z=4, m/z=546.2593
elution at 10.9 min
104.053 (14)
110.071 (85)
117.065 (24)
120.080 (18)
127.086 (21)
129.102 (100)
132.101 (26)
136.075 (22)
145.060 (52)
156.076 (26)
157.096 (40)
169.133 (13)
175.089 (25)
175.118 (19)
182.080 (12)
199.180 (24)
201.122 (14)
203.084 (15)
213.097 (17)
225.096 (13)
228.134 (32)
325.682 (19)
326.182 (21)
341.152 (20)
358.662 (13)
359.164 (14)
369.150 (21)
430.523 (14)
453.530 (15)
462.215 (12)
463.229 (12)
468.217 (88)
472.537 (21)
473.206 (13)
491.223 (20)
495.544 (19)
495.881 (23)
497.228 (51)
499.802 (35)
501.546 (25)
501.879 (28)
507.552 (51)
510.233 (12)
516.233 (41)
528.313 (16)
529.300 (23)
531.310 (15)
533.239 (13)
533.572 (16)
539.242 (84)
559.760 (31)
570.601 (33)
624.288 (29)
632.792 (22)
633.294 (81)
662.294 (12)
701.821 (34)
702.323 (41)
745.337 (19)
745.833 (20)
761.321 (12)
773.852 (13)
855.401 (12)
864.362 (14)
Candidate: GVAMNPVEHPHGGGNHQHIGH
Confidence: probable, 90%
Modifications: none; Formula: C92H136N34O27S; Monoisotopic mass: 2181.0035 Da; Precursor mass error: +2.1 ppm; Share of listed intensity explained: 35%; Cleavages seen: 8 of 20; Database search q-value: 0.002; Measured neutral mass: 2181.008 Da; Peptide ends: one end was not made by the enzyme; Residues whose order the peaks leave open: G1-V2, M4-N5, P6-E8, P10-H18
Peak annotations:
| m/z | ion |
|---|---|
| 104.053 | Imm-M |
| 110.071 | Imm-H |
| 129.102 | a2 |
| 156.076 | y1 |
| 157.096 | b2 |
| 213.097 | y2 |
| 228.134 | b3 |
| 326.182 | y3 |
| 462.215 | y13^3 |
| 463.229 | PVEH internal |
| 468.217 | b9^2 |
| 570.601 | y16^3 |
| 624.288 | y12^2 |
| 633.294 | b13-H2O^2 |
| 662.294 | b14-NH3^2 |
| 855.401 | y16^2 |

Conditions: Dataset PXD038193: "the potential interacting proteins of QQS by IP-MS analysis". The analysed material came from Arabidopsis thaliana. Conditions of this sample: material: anthers; time: flower stage 12-15; genotype: wild type; extract: anti-GFP immunoprecipitation. Enzymatic digestion was performed using trypsin. Spectra from LTQ, fragmentation method HCD.